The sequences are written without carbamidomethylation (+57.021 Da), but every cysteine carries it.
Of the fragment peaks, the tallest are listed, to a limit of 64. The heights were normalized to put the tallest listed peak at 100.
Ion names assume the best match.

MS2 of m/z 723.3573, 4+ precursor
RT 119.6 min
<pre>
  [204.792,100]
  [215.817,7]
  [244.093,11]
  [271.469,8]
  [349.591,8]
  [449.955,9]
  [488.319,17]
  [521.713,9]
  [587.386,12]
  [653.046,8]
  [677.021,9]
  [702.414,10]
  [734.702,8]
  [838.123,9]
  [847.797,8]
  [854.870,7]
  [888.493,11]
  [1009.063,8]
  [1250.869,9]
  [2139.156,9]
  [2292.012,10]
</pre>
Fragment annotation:
488.319	y4
587.386	y5
702.414	y6
888.493	y7
Match: LMNEAGESDQAVAHTFTSIWDVLLSR
Match confidence: low
Observed mass: 2889.400 Da

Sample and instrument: The digestion used trypsin. Instrument of acquisition: Q Exactive.